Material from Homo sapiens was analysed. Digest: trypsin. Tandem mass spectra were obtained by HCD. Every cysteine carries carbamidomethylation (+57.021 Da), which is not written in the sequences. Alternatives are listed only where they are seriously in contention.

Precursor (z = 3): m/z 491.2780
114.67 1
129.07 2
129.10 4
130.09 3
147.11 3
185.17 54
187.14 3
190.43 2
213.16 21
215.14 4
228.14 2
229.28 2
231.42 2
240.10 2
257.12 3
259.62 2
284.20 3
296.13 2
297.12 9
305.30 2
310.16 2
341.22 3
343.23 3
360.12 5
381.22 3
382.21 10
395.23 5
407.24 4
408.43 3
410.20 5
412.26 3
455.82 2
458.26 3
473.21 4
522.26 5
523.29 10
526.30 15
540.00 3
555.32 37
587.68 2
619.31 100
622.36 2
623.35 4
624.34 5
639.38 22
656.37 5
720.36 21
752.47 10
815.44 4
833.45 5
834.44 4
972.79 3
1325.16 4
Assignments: 129.10 y_1-H2O; 130.09 y_1-NH3; 147.11 y_1; 185.17 a_2; 187.14 LT-CO internal; 213.16 b_2; 215.14 LT internal; 228.14 VQ internal; 257.12 QQ internal; 284.20 GLL internal; 310.16 y_5²⁺; 341.22 b_3; 343.23 y_3-CH4SO; 360.12 PDM[Oxidation] internal; 407.24 y_3; 412.26 QGLL internal; 458.26 y_4-CH4SO; 473.21 PDM[Oxidation]L internal; 522.26 y_4; 526.30 b_5; 555.32 y_5-CH4SO; 619.31 y_5; 622.36 b_6-NH3; 639.38 b_6; 656.37 y_6-CH4SO; 720.36 y_6; 752.47 b_7; 815.44 y_7-H2O; 833.45 y_7
What it could be:
#1 LVQQGLLTPDM[Oxidation]LK (confident)
Modifications: oxidation on M11 | Protein: ATP-dependent RNA helicase SUPV3L1, mitochondrial (SUPV3L1, Q8IYB8) | Precursor neutral mass: 1470.812 Da